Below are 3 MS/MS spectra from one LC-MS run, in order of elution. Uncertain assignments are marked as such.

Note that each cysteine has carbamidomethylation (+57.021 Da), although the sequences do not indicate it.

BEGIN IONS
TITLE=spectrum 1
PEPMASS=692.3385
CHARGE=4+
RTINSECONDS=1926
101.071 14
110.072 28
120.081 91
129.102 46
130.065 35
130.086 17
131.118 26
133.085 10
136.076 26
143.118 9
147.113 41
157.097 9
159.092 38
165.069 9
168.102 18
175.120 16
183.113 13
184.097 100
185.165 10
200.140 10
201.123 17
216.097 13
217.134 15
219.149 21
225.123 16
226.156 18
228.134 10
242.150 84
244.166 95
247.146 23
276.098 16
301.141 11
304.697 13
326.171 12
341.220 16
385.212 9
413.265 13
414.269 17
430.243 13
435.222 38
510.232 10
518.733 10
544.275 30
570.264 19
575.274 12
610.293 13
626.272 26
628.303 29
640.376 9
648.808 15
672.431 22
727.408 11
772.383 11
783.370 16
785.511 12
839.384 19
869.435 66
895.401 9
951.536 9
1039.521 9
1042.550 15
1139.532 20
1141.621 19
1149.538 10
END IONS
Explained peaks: 147.113 is y1 +K; 244.166 is y2 +P; 544.275 is y6; 772.383 is y7 +K(succ); 869.435 is y8 +P; 435.222 is y8(2+); 518.733 is b10(2+); 1149.538 is b11 +I; 575.274 is b11(2+); 648.808 is b12(2+) +F; 129.102 is y1-H2O; 130.086 is y1-NH3; 226.156 is y2-H2O; 783.370 is b14-H2O(2+); 110.072 is immonium H; 120.081 is immonium F; 159.092 is immonium W
Candidates:
* FN(deam)GGGHINHTIFWTNLSPK(succ)GGGEPK [35%]
Neutral mass: 2765.325 Da

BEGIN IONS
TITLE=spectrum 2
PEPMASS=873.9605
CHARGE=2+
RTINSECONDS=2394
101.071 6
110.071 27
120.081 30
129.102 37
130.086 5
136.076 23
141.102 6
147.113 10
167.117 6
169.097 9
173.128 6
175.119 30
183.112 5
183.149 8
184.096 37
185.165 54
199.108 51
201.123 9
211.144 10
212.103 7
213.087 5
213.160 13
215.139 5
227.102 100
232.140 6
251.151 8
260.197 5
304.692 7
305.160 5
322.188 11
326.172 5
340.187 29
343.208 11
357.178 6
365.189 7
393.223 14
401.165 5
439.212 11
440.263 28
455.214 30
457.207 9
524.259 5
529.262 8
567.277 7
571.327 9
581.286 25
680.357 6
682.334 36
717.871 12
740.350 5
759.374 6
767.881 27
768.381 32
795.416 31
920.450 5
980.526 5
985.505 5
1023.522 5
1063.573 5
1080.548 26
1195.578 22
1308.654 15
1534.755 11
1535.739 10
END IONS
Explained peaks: 175.119 is y1 +R; 322.188 is y2 +F; 393.223 is y3 +A; 524.259 is y4 +M; 581.286 is y5 +G; 682.334 is y6 +T; 795.416 is y7 +L; 1023.522 is y8 +K(succ); 1080.548 is y9 +G; 1195.578 is y10 +N(deam); 1308.654 is y11 +L; 1534.755 is y13 +PE; 767.881 is y13(2+); 213.160 is b2 +VI; 305.160 is y2-NH3; 759.374 is y13-NH3(2+); 185.165 is a2; 340.187 is int(IPE); 401.165 is int(N(deam)GK(succ)); 455.214 is int(PELN(deam)); 740.350 is int(PELN(deam)GK(succ)); 120.081 is immonium F; 768.381 is y13(2+)+i
Candidates:
* VIPELN(deam)GK(succ)LTGMAFR [90%]
Formula: C78H127N19O24S | Neutral mass: 1745.906 Da

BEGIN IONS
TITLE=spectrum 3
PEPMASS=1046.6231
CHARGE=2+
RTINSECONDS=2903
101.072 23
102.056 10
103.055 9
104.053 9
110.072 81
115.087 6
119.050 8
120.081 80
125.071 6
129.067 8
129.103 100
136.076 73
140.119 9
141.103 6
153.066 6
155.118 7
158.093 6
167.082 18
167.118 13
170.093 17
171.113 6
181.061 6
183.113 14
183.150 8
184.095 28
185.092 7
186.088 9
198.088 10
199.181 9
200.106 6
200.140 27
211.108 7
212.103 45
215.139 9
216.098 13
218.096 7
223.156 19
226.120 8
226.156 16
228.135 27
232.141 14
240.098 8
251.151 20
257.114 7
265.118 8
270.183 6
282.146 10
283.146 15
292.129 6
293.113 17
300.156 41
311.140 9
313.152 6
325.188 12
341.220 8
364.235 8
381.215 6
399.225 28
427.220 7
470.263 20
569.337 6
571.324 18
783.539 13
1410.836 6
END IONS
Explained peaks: 783.539 is y7; 1410.836 is y15; 300.156 is b2 +AK(succ); 399.225 is b3 +V; 470.263 is b4 +A; 569.337 is b5 +V; 129.103 is y1-H2O; 282.146 is b2-H2O; 381.215 is b3-H2O; 101.072 is immonium Q
Candidates:
* AK(succ)VAVLGASGGIGQPLSLLLK [40%]
Neutral mass: 2091.232 Da

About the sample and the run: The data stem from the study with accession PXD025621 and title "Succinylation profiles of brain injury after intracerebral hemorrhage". The material is from Mus musculus. Sample details: strain: C57BL/6; material: brain tissue; treatment: sham (saline injection); time: 3 days after surgery; extract: succinyllysine-enriched peptides. Proteolysis: trypsin. Which instrument and fragmentation? Q Exactive HF and HCD.